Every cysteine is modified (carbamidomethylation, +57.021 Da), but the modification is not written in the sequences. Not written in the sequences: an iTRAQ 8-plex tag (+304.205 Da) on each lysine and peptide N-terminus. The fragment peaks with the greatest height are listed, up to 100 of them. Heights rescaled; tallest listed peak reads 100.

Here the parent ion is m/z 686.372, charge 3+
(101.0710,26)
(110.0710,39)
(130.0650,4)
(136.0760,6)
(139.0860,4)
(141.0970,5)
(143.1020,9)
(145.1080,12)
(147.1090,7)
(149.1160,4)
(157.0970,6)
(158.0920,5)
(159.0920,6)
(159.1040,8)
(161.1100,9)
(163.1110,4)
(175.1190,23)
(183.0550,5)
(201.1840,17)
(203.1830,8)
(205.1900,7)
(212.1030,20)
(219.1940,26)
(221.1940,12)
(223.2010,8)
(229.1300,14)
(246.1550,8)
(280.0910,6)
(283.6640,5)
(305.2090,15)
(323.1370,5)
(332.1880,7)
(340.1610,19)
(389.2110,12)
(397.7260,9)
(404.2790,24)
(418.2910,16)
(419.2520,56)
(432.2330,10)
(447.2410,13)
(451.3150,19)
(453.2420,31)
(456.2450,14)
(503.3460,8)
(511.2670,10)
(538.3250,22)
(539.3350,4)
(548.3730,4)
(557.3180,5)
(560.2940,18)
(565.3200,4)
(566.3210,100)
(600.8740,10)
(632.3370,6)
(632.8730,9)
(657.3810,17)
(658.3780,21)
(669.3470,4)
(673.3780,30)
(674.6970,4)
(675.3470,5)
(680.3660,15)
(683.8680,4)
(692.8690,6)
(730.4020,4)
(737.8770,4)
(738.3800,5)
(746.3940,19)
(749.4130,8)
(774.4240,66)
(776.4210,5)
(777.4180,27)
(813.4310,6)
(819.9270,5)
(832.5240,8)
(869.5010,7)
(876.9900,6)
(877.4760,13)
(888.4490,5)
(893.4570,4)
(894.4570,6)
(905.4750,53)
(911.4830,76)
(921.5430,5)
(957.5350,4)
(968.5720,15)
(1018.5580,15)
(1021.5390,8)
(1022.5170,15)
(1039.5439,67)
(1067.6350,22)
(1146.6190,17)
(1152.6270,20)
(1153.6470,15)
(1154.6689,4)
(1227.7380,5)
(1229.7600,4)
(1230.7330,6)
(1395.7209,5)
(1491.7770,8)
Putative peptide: NFPNQIQHTLQWAR 99%
Formula: C86[13C]7H141N28[15N]O24
Theoretical neutral mass: 2056.0909 Da
Matched intensity: 66%
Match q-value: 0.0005
From protein: E1 ubiquitin-activating enzyme (hUba1, B7G3Z1)
Taxon: Phaeodactylum tricornutum
Identified fragments: {"566.3210": "b2", "911.4830": "y7", "1039.5439": "y8", "774.4240": "y6", "419.2520": "b1", "905.4750": "b5", "110.0710": "H immonium", "453.2420": "internal PNQI", "673.3780": "y5", "777.4180": "b4", "101.0710": "Q immonium", "175.1190": "y1", "538.3250": "a2", "1152.6270": "y9", "212.1030": "internal PN", "340.1610": "internal PNQ", "746.3940": "y12²⁺", "560.2940": "y4", "1146.6190": "b7", "1018.5580": "b6", "1022.5170": "y8-NH3", "680.3660": "prec-H2O³⁺", "456.2450": "y7²⁺", "229.1300": "y2-NH3", "447.2410": "y7-H2O²⁺", "877.4760": "a5", "511.2670": "y8-H2O²⁺", "432.2330": "y3", "1021.5390": "y8-H2O", "246.1550": "y2", "749.4130": "b10²⁺", "1491.7770": "y12", "692.8690": "b9²⁺", "894.4570": "y7-NH3", "632.3370": "y10-NH3²⁺", "813.4310": "b11²⁺", "159.0920": "W immonium", "738.3800": "y12-NH3²⁺ iso1", "888.4490": "b5-NH3", "819.9270": "y13²⁺", "158.0920": "y1-NH3", "737.8770": "y12-NH3²⁺", "683.8680": "b9-H2O²⁺"}

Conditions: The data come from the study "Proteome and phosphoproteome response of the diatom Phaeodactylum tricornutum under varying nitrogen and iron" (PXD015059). Sample organism: Phaeodactylum tricornutum. Conditions of this sample: material: cells. Peptides were generated by digestion with trypsin. Acquired on LTQ Orbitrap Velos.